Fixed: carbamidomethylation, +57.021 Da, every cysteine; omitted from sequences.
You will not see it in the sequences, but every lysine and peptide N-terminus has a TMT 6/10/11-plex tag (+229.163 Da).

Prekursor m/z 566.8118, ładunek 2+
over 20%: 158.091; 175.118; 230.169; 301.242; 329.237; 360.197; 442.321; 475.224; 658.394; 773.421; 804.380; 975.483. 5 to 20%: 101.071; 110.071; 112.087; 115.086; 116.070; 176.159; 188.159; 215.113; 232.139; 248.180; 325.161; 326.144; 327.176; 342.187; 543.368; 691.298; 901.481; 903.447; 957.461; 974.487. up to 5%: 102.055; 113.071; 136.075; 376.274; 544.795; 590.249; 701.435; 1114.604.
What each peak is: y1 175.12; y2 232.14; y3 360.20; y4 475.22; y5 590.25; y6 691.30; y7 804.38; b1 329.24; b2 442.32; b3 543.37; b4 658.39; b5 773.42; b6 901.48; y1-NH3 158.09; y2-NH3 215.11; y3-H2O 342.19; a1 301.24; Q immonium 101.07; R-NH3 immonium 112.09; cleaved tag 230.17
Best candidate: VLTDDQGR
Assignment confidence: very high
Modifications: only the fixed ones
Explained intensity: 75%
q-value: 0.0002
Protein: NOMO-like ninth beta-sandwich domain-containing protein (NEMVEDRAFT_v1g155047, A7TCM2)
Location: 49-56
Organism: Nematostella vectensis
Measured neutral mass: 1131.609 Da
Order taken from the database: none

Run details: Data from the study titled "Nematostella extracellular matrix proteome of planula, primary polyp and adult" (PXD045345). The analysed material came from Nematostella vectensis. Conditions of this sample: material: decellularized mesoglea (extracellular matrix). The digesting enzyme was trypsin. Which instrument? Q Exactive.